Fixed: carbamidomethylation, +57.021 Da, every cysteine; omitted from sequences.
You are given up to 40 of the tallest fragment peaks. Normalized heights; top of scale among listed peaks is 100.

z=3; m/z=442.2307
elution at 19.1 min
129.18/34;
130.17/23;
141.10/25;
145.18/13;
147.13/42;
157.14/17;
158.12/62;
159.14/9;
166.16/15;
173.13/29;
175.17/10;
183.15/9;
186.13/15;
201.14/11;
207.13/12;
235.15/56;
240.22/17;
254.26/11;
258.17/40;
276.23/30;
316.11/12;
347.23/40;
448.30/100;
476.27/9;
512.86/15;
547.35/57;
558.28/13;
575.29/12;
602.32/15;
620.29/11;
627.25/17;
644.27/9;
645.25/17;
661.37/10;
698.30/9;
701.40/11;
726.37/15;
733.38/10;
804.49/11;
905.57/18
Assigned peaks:
y1 +K	147.13
y2 +E	276.23
y3 +A	347.23
y4 +T	448.30
y5 +V	547.35
y7 +SV	733.38
y8 +A	804.49
y9 +T	905.57
b2 +NA	186.13
y1-H2O	129.18
y2-H2O	258.17
y10-H2O(2+)	512.86
b6-NH3	575.29
b7-H2O	661.37
a2	158.12
Assignment: NAPHTASVVTAEK (prob. 99%)
Modified residues: none
Elemental formula: C56H93N17O20
Calculated monoisotopic mass: 1323.6783 Da
Mass error: -6.0 ppm
Intensity explained: 56%
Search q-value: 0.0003
Protein match: Glycine cleavage system P protein (AB1Y20_017002, A0AB34I7M3)
Protein positions: 909-921
Species: Prymnesium parvum
Neutral mass: 1323.670 Da
Order not shown by the fragments: N1-A2, P3-H4, S7-V8

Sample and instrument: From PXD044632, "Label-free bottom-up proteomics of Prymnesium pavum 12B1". The sample under study is from Prymnesium parvum. Sample conditions: strain: 12B1; material: lyophilized cell pellet; extract: tryptic peptides (urea/SDS lysate). Proteins were subjected to digestion with trypsin. Instrument used: Orbitrap Fusion. Fragmentation used: HCD. Fragments were measured at unit resolution, so match them within 0.5 m/z.